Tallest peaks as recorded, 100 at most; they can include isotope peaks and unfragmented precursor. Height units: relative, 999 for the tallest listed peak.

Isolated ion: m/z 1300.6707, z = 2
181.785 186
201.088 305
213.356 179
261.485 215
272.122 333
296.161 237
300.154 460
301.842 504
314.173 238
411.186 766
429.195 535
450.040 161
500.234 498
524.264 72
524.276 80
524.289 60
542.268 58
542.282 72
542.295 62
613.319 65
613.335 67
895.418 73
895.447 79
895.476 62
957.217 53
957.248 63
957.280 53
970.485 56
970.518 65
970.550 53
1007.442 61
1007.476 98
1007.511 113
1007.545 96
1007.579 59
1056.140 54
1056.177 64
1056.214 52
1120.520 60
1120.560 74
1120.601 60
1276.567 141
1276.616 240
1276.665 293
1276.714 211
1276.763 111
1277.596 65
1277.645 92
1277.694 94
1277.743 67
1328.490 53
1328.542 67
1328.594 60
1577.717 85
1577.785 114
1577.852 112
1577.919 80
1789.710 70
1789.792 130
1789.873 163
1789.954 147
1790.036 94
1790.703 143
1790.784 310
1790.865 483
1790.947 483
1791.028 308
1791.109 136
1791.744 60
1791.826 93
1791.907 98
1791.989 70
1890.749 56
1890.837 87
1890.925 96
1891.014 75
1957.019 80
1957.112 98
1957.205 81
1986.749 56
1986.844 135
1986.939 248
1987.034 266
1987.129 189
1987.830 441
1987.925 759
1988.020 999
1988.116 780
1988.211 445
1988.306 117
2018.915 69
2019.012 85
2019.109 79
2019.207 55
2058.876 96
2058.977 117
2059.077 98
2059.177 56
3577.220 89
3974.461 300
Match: EALDLAPTPDTSLGVILEEVQDFK
Certainty: probable
Modified residues: none
Molecular formula: C116H186N26O41
Precursor mass error: -0.0 ppm
Backbone bonds with an ion: 11 of 23
Protein: Dynein heavy chain, cytoplasmic (SMACR_00761, A0A8S9A2I0)
Residues: 1349-1372
Neutral mass: 2599.327 Da
Stretches of unproven order: E1-A2, P9-D10, T11-L13, G14-V15, L17-K24
Peak labels:
1007.511: y8
1120.601: y9 +I
1276.665: y11 +GV
1577.852: y14 +TSL
1789.954: y16 +PD
895.476: y16++
1891.014: y17 +T
1988.020: y18 +P
2059.077: y19 +A
201.088: b2 +EA
314.173: b3 +L
429.195: b4 +D
542.282: b5 +L
613.319: b6 +A
296.161: b3-H2O
411.186: b4-H2O
524.276: b5-H2O

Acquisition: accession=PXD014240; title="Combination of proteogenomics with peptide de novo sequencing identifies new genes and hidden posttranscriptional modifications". Organism: Sordaria macrospora. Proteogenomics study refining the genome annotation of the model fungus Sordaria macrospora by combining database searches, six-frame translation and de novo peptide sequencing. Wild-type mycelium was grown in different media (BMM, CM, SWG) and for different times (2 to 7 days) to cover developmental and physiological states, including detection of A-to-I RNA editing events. Recorded for this sample: strain: R19027 (wild type); genotype: wild type; genome: PRJNA391581; material: mycelium; time: 7 days; medium: BMM liquid medium; method: trypsin digestion, pH 8. The digest was prepared with trypsin.